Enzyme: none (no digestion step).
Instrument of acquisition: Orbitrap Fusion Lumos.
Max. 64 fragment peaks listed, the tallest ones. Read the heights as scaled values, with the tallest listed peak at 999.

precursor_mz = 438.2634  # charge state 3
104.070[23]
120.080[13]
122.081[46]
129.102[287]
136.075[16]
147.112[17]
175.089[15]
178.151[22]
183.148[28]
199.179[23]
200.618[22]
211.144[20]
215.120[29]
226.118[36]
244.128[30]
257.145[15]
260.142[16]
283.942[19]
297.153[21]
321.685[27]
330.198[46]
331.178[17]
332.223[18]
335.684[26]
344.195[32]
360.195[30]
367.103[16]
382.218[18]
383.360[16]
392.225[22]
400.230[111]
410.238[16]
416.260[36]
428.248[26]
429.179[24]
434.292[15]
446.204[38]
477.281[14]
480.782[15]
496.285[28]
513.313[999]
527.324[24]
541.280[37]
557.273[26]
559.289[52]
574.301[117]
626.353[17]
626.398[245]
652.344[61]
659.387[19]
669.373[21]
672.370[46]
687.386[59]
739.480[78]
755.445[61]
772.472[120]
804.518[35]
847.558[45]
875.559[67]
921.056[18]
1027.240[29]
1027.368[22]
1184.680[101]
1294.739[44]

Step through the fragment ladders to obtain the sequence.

The precursor has m/z 438.2634 and charge 3+, which gives a neutral mass of 1311.768 Da.

Series: y; read from: C-terminus; start: water plus a proton (19.018):
y ion 416.260: +397.242 = residues left unassigned
y ion 513.313: +97.053 = P
y ion 626.398: +113.085 = L/I
y ion 739.480: +113.082 = L/I
y ion 1184.680: +445.200 = residues left unassigned
The whole peptide (MH+) lies 128.10 above the last y ion, matching K

b series from the N-terminal end, starting value H+ (1.007):
b2 260.142: +259.135 = a mass that would fit K + M
b3 331.178: +71.036 = A
b4 446.204: +115.026 = D
b5 574.301: +128.097 = K
b6 687.386: +113.085 = L/I

Between the cleavages of b 260.142 and y 1184.680, by the precursor mass: 131.04 = M

Result: KMADKLLP(397.242 Da), incomplete where a mass is shown. L is written for L/I.

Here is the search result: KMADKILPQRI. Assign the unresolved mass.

QRI weighs 397.244, for the gap of 397.242.
Peptide mass: 1311.770 Da (calculated).

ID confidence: 0.99
Ions assigned: 183.148 [internal LP-CO], 211.144 [internal LP], 226.118 [internal PQ], 244.128 [internal DK], 260.142 [b2+], 331.178 [b3+], 335.684 [b6-NH3++], 344.195 [b6++], 382.218 [internal PQR], 392.225 [b7-NH3++], 416.260 [y3+], 428.248 [internal ADKI], 429.179 [b4-NH3+], 434.292 [y7++], 446.204 [b4+], 496.285 [y4-NH3+], 513.313 [y4+], 527.324 [y9++], 557.273 [b5-NH3+], 574.301 [b5+], 626.398 [y5+], 659.387 [a6+], 669.373 [b6-H2O+], 687.386 [b6+], 739.480 [y6+], 1184.680 [y10+]